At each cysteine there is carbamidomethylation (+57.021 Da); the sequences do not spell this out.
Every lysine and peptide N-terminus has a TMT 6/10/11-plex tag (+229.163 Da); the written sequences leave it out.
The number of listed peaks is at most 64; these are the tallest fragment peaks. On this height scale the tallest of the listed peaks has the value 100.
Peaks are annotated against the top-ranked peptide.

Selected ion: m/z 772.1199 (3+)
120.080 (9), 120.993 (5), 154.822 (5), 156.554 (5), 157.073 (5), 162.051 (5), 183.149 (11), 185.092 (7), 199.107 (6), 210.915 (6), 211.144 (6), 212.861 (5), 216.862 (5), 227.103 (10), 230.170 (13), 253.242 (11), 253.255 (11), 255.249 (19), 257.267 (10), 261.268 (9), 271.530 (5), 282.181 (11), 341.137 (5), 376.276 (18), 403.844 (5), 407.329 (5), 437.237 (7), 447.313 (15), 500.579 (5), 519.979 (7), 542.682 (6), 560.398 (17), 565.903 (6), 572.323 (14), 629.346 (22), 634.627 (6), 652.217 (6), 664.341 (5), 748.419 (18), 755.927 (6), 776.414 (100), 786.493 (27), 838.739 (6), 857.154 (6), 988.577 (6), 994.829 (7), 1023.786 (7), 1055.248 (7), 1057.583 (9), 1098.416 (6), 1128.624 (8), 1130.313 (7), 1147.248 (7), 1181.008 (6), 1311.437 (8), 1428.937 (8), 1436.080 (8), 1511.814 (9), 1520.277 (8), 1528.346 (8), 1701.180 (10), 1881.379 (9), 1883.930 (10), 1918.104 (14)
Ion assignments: 120.080 immonium F, 230.170 whole tag, 282.181 internal PLA, 376.276 y1, 447.313 y2, 560.398 y3, 572.323 b4, 629.346 b5, 748.419 a6, 776.414 b6, 786.493 y5, 1057.583 b9, 1128.624 b10
Call: GIGN[Deamidated]GFPLAAVVTTPEIAK [very likely, 95%]
Chemical formula: C101[13C]8H178N22[15N]2O30 | Monoisotopic mass: 2313.3350 Da | Precursor error: +1.2 ppm | Intensity explained: 43% | Bond coverage: 9 of 18 | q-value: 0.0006 | Protein: Alanine--glyoxylate aminotransferase 2, mitochondrial (MGAL_10B072863, A0A8B6E375) | Protein positions: 112-130 | Species: Mytilus galloprovincialis | Residues the ladder does not order: G1-N4, P7-A9, V11-T14, P15-E16

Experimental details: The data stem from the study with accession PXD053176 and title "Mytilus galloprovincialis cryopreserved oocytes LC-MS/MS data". This one is from Mytilus galloprovincialis. Proteins were subjected to digestion with trypsin. MS instrument: LTQ Orbitrap Elite.